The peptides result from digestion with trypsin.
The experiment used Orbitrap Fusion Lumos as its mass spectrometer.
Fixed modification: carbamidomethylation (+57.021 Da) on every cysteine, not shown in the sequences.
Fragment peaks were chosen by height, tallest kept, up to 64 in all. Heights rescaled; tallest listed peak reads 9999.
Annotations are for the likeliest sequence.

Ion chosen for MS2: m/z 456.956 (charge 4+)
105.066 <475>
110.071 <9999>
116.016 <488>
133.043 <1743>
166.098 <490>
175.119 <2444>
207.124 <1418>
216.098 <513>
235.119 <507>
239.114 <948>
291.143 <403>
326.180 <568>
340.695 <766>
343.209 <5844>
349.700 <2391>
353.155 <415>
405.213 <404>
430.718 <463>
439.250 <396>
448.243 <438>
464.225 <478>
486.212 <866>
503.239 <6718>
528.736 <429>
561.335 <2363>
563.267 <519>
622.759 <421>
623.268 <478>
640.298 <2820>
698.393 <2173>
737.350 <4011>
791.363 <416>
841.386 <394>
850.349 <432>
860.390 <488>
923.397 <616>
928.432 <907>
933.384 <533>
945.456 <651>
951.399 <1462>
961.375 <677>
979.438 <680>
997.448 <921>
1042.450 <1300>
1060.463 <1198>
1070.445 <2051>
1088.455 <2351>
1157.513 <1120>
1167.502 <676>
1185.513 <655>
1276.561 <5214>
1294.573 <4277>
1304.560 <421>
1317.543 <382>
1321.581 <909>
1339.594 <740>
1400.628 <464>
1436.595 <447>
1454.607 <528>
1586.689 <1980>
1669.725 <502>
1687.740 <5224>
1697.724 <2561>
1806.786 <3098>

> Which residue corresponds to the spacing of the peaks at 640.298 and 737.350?
The residue mass of proline (P) is 97.053, which matches the gap of 97.052.

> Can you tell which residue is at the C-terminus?
Arginine (R)

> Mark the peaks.
y1 175.119, y3 343.209, y4 503.239, y5 640.298, y6 737.350, y11 1400.628, y13 1586.689, y14 1687.740, b2 239.114, b5²⁺ 291.143, b7 841.386, b8 928.432, b9 1088.455, b10 1185.513, y3-NH3 326.180, y4-NH3 486.212, y5-NH3 623.268, y14-H2O 1669.725, b5-H2O 563.267, b9-H2O 1070.445, b10-H2O 1167.502, b11-H2O 1304.560, a9 1060.463, a10 1157.513, PH-CO internal 207.124, PH internal 235.119, imm H 110.071, imm C(cam) 133.043

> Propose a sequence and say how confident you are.
#1 HTGERPYSCPHCPAR - near certain

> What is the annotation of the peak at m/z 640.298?
It is y5 at m/z 640.298: the last 5 residues (HCPAR), charge 1+.

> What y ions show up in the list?
y1, y3, y4, y5, y6, y11, y13 and y14.

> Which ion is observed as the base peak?
For m/z 110.071, the assignment is imm H: the immonium ion of histidine.

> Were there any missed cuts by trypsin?
No, none.